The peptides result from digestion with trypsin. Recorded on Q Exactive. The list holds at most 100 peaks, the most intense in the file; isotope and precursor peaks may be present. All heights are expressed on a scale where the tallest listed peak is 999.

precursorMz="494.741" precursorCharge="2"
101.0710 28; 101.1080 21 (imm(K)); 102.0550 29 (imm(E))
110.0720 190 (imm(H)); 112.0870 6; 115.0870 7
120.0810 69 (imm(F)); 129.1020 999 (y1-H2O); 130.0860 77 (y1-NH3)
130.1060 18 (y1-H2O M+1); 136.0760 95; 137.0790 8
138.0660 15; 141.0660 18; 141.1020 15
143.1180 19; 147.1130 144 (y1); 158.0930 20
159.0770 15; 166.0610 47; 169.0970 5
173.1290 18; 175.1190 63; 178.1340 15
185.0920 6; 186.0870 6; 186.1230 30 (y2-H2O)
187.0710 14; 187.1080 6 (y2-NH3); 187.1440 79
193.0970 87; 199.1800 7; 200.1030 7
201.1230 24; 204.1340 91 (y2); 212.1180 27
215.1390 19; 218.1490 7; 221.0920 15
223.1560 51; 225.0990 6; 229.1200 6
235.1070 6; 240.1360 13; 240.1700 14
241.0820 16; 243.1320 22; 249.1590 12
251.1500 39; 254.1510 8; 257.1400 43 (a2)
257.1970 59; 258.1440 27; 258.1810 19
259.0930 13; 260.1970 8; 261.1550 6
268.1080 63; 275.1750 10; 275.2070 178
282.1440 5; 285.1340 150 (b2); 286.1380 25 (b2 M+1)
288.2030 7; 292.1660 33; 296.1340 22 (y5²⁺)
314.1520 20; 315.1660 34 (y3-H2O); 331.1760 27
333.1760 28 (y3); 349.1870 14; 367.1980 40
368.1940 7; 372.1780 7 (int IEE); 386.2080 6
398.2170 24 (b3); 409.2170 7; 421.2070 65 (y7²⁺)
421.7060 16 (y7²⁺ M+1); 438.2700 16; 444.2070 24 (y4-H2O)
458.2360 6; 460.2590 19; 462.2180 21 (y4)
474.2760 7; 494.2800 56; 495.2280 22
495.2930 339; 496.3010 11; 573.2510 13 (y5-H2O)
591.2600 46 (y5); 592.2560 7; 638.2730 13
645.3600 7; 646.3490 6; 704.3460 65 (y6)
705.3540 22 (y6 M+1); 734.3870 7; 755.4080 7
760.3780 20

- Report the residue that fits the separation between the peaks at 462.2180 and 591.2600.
  Gap: 129.0420 | Match: glutamate (E) | Residue mass: 129.0426

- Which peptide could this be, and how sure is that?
  - FHIEEEGK - 99%

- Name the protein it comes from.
  Phosphoglycerate kinase (pgk-1, P38667), residues 124 to 131.

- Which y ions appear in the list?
  y1, y2, y3, y4, y5, y6 and y7.